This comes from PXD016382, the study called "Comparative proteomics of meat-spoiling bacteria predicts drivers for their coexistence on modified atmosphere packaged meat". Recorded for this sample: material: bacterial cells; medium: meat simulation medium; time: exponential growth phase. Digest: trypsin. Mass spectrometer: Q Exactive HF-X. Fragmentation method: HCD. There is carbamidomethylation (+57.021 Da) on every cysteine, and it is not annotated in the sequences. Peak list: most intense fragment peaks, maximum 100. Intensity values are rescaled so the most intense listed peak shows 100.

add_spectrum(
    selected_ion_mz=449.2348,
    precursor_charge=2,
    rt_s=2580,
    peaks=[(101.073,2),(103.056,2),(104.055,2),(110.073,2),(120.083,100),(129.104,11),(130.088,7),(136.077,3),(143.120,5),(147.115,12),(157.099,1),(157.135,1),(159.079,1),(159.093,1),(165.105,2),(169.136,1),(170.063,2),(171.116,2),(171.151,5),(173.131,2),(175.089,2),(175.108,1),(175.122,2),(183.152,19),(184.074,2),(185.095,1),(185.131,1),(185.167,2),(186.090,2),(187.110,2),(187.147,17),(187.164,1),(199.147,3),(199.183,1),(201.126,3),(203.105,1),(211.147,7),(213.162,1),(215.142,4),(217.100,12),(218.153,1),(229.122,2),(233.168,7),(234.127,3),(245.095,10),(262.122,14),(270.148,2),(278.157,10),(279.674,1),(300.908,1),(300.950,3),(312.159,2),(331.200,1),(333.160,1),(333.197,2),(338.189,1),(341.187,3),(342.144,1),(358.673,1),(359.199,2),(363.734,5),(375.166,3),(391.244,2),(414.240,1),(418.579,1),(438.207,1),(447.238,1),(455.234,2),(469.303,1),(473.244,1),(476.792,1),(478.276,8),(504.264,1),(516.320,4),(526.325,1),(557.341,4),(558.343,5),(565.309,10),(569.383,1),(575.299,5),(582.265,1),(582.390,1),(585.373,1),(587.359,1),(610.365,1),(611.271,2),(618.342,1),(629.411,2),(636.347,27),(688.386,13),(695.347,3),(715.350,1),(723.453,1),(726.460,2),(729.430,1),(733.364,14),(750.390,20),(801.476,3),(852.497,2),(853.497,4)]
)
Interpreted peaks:
m/z 104.055: Imm-M
m/z 120.083: Imm-F
m/z 129.104: y1-H2O
m/z 130.088: y1-NH3
m/z 147.115: y1
m/z 159.079: internal-AS
m/z 173.131: internal-SL-CO
m/z 186.090: internal-NA
m/z 201.126: internal-SL
m/z 234.127: a2
m/z 245.095: b2-NH3
m/z 262.122: b2
m/z 278.157: y2
m/z 333.160: b3
m/z 359.199: internal-ASSL
m/z 391.244: y3
m/z 478.276: y4
m/z 565.309: y5
m/z 618.342: y6-H2O
m/z 636.347: y6
m/z 733.364: y7-NH3
m/z 750.390: y7
Hits:
#1 FNASSLMK (99%)
Theoretical neutral mass: 896.4426 Da | Precursor error: +13.9 ppm | Share of listed intensity explained: 55% | Bonds covered: 7 of 7 | Source protein: ATP-dependent helicase/nuclease subunit A (addA, A0AAW9JRN0) | Observed mass: 896.455 Da | Order not shown by the fragments: none